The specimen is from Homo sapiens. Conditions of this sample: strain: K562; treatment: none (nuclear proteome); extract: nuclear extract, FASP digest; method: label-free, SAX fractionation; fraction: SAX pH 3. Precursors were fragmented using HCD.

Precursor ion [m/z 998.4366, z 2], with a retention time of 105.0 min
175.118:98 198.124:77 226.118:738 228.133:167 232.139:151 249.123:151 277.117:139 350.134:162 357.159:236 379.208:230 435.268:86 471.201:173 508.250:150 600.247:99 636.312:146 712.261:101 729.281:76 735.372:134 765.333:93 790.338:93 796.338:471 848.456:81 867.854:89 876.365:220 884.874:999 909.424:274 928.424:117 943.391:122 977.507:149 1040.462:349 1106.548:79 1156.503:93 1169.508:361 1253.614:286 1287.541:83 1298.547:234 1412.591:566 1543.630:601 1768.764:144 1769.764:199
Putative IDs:
  INPQMNEEMLC(+57.02)QEFGR - very high
Theoretical neutral mass: 1994.8649 Da; Error: -3.1 ppm; Share of listed intensity explained: 76%; Species: Homo sapiens; Observed mass: 1994.859 Da
Peak annotations: y1 = 175.118, y2 = 232.139, y3 = 379.208, y4 = 508.250, y5 = 636.312, y6 = 796.338, y7 = 909.424, y8 = 1040.462, y9 = 1169.508, y10 = 1298.547, y11 = 1412.591, y12 = 1543.630, y14(2+) = 884.874, b2 = 228.133, y14-17(2+) = 876.365, int(PQ-28) = 198.124, int(PQ) = 226.118, int(EF-28) = 249.123, int(EF) = 277.117, int(PQM) = 357.159, int(NPQM) = 471.201, int(PQMNE) = 600.247, int(PQMNEE) = 729.281